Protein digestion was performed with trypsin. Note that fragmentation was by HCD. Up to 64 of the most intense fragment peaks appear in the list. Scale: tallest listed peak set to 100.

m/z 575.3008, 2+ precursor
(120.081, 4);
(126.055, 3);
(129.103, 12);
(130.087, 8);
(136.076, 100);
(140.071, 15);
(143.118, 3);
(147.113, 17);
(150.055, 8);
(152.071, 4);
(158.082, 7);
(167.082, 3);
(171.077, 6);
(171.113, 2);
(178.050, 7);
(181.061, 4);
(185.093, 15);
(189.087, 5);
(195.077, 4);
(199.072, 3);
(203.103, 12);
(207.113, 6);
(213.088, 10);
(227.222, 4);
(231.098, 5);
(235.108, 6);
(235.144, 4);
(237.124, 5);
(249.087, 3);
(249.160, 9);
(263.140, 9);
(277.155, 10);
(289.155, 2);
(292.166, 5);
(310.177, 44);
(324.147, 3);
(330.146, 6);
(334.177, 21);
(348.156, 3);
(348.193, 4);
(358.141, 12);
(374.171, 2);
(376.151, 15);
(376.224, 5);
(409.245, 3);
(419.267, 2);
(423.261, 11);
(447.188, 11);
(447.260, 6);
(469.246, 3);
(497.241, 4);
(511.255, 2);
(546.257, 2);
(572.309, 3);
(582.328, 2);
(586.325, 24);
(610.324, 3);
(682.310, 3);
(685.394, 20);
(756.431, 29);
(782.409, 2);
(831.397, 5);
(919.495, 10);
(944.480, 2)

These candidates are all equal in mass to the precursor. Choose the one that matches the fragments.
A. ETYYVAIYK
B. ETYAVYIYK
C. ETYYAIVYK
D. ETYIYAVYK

Final answer: B, ETYAVYIYK.

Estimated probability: 90%
Fragment annotation: 147.113 (y1), 310.177 (y2), 423.261 (y3), 586.325 (y4), 685.394 (y5), 756.431 (y6), 919.495 (y7), 231.098 (b2), 129.103 (y1-H2O), 130.087 (y1-NH3), 292.166 (y2-H2O), 213.088 (b2-H2O), 376.151 (b3-H2O), 447.188 (b4-H2O), 546.257 (b5-H2O), 203.103 (a2), 143.118 (internal AV-CO), 171.113 (internal AV), 207.113 (internal YA-CO), 235.108 (internal YA), 235.144 (internal VY-CO), 249.160 (internal YI-CO), 263.140 (internal VY), 277.155 (internal YI), 334.177 (internal YAV), 376.224 (internal VYI), 447.260 (internal AVYI), 497.241 (internal YAVY), 136.076 (Imm-Y)